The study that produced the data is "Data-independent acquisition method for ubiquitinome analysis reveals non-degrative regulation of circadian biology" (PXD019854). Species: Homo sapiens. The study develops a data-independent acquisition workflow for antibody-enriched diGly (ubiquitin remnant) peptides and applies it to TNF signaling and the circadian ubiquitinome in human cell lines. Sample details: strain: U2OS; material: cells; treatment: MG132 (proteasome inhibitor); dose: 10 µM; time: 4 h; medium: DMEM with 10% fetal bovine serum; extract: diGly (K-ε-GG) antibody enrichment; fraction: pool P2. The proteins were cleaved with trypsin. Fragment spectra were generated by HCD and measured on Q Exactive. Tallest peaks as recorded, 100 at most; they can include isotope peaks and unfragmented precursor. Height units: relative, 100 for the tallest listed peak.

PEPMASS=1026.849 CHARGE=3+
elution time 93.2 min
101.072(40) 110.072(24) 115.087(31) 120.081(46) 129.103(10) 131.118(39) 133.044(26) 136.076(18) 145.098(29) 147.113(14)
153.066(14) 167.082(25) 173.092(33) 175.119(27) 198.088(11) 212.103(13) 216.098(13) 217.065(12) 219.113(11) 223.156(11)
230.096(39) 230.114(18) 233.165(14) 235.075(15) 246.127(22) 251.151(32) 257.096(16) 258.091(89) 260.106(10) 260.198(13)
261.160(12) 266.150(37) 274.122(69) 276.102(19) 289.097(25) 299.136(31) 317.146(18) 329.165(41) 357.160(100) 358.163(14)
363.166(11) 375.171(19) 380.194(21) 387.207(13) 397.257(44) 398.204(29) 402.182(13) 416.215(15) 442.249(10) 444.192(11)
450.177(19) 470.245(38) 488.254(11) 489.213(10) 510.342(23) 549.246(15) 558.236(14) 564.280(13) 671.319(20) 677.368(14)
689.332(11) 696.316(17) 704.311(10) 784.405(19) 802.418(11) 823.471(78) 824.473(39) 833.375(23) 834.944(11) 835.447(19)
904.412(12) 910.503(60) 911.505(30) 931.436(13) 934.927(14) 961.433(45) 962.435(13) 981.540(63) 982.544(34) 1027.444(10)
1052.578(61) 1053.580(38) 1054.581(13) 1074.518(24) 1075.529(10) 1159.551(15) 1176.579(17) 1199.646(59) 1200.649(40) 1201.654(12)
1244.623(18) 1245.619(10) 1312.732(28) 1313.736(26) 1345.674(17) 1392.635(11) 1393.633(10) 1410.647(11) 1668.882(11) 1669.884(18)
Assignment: TAGSVC[Carbamidomethyl]LLM[Oxidation]QVSM[Oxidation]PC[Carbamidomethyl]VLFAASPSELHLK - secure, 99%
Intensity explained: 61%; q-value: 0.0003; From protein: RNA 3'-terminal phosphate cyclase (RTCA, O00442); Protein positions: 95-122; Measured neutral mass: 3077.525 Da; Order taken from the database: T1-A2, C6-L7, M9-V11, S12-M13, P14-V16, P22-E24
Matched peaks:
* 147.113 = y1
* 260.198 = y2
* 397.257 = y3
* 510.342 = y4
* 823.471 = y7
* 910.503 = y8
* 981.540 = y9
* 1052.578 = y10
* 1199.646 = y11
* 1312.732 = y12
* 1668.882 = y15
* 834.944 = y15++
* 173.092 = b2
* 230.114 = b3
* 317.146 = b4
* 416.215 = b5
* 689.332 = b7
* 802.418 = b8
* 1176.579 = b11
* 1410.647 = b13
* 129.103 = y1-H2O
* 212.103 = b3-H2O
* 299.136 = b4-H2O
* 398.204 = b5-H2O
* 558.236 = b6-H2O
* 671.319 = b7-H2O
* 784.405 = b8-H2O
* 931.436 = b9-H2O
* 1159.551 = b11-NH3
* 1392.635 = b13-H2O
* 145.098 = a2
* 198.088 = int AGS-H2O
* 216.098 = int AGS
* 357.160 = int PC[Carbamidomethyl]V
* 375.171 = int M[Oxidation]QV
* 380.194 = int ELH
* 387.207 = int C[Carbamidomethyl]LL
* 470.245 = int PC[Carbamidomethyl]VL
* 488.254 = int LM[Oxidation]QV
* 564.280 = int PSELH
* 677.368 = int PSELHL
* 101.072 = imm Q
* 110.072 = imm H
* 120.081 = imm F
* 133.044 = imm C(cam)
* 358.163 = int PC[Carbamidomethyl]V 13C
* 824.473 = y7 13C
* 835.447 = y15++ 13C
* 911.505 = y8 13C
* 982.544 = y9 13C
* 1053.580 = y10 13C
* 1054.581 = y10 13C2
* 1200.649 = y11 13C
* 1201.654 = y11 13C2
* 1313.736 = y12 13C
* 1393.633 = b13-H2O 13C
* 1669.884 = y15 13C